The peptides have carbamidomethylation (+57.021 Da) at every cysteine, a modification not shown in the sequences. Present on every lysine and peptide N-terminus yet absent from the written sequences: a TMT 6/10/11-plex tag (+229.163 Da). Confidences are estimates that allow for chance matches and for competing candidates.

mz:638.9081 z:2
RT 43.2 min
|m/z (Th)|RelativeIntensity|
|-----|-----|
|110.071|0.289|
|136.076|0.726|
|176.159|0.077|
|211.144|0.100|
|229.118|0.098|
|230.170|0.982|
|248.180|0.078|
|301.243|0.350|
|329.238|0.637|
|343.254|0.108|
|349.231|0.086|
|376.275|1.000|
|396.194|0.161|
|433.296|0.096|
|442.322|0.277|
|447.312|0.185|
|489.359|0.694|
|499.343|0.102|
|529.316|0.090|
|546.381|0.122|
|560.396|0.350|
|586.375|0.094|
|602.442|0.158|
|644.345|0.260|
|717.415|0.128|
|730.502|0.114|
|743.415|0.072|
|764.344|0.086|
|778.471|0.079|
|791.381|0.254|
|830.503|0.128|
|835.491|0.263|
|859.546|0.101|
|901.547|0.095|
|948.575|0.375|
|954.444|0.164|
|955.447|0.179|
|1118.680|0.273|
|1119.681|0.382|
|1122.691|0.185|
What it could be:
1. VLGSMLAK, very high
Monoisotopic mass: 1275.7990 Da | Precursor error: +2.1 ppm | Explained intensity: 50% | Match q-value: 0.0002 | Observed mass: 1275.802 Da | Order not fixed by the main ion series: none
Peak identities:
ion	m/z
y1	376.275
whole tag	230.170
b1	329.238
y7	948.575
y3	560.396
a1	301.243
b2	442.322
y6	835.491
y2	447.312
b5	717.415
b6	830.503
b3	499.343
b4	586.375
y5	778.471
Likely co-fragmented peptide: EVADM[Oxidation]YVEGAILK (3+), giving y2 489.359, b3 529.316, y3 602.442, b4 644.345, y5 730.502, b5 791.381, y6 859.546, b6 954.444

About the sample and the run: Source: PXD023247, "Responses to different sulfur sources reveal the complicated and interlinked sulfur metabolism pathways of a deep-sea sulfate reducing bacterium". The biological material was derived from Oceanidesulfovibrio marinus. The protein sample was treated with trypsin for digestion. The spectra come from Q Exactive Plus, and fragmentation was by HCD.